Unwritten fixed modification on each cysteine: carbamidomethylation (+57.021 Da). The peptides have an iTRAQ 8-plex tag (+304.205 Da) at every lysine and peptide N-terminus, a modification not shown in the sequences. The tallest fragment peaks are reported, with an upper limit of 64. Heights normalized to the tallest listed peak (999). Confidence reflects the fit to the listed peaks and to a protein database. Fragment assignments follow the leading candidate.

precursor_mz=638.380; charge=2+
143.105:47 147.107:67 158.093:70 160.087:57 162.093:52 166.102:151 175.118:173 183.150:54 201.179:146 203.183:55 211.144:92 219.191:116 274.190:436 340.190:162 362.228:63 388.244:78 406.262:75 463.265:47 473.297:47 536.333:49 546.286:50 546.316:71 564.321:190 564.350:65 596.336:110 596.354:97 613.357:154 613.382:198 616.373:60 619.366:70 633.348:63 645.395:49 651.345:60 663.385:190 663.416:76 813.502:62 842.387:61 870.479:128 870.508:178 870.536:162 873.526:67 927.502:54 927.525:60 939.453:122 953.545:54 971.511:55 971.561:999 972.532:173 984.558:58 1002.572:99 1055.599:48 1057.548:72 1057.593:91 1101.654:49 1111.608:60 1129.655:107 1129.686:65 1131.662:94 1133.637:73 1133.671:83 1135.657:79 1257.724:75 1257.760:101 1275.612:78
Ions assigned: 158.093 -> y1-NH3 | 175.118 -> y1 | 274.190 -> y2 | 406.262 -> b1 | 536.333 -> a3 | 546.316 -> b3-H2O | 564.321 -> b3 | 596.336 -> y5-NH3 | 613.357 -> y5 | 645.395 -> b4-H2O | 663.385 -> b4 | 870.508 -> y8 | 873.526 -> b6 | 984.558 -> b7-H2O | 1002.572 -> b7 | 1101.654 -> b8
Putative peptide: TGTVPLEVR, probability 99%
Mods: only the fixed ones | Calculated monoisotopic mass: 1274.7501 Da | Cleavages seen: 6 of 8 | Taxon: Felis catus | Neutral mass: 1274.745 Da

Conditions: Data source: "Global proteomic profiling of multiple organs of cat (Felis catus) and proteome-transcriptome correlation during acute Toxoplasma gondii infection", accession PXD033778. Sample organism: Felis catus. Sample conditions: time: 7 days post-infection. Cleaved with trypsin. Spectra were acquired on TripleTOF 5600.